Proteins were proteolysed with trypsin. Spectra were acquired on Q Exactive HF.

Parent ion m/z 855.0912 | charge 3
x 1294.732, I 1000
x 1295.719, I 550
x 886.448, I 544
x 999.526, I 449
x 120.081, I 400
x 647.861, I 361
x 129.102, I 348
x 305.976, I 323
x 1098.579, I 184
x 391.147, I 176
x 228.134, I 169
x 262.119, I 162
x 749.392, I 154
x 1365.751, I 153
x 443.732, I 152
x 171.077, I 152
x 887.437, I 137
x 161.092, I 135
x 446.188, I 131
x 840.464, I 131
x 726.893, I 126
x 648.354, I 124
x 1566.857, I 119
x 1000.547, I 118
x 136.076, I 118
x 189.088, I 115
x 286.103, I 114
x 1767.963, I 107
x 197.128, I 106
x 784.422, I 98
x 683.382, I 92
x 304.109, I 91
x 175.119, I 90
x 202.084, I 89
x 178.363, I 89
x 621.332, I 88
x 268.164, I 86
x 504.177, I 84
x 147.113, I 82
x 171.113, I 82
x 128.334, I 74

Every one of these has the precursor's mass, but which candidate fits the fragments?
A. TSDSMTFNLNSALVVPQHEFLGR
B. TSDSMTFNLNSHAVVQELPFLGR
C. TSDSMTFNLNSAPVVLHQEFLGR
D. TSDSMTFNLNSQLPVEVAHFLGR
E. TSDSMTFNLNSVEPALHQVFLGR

TSDSMTFNLNSAPVVLHQEFLGR, labeled C. Matching the b and y ions to the spectrum gives 14 for A, 9 for B, 16 for C, 9 for D and 9 for E.

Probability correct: 0.99
Annotated peaks: 175.119 (y1), 621.332 (y5), 749.392 (y6), 886.448 (y7), 443.732 (y7++), 999.526 (y8), 1294.732 (y11), 647.861 (y11++), 1365.751 (y12), 683.382 (y12++), 726.893 (y13++), 1566.857 (y14), 840.464 (y15++), 189.088 (b2), 304.109 (b3), 391.147 (b4), 171.077 (b2-H2O), 286.103 (b3-H2O), 504.177 (b5-H2O), 161.092 (a2), 171.113 (internal-LG), 197.128 (internal-PV), 202.084 (internal-NS), 228.134 (internal-NL), 262.119 (internal-FN), 268.164 (internal-APV), 120.081 (imm(F))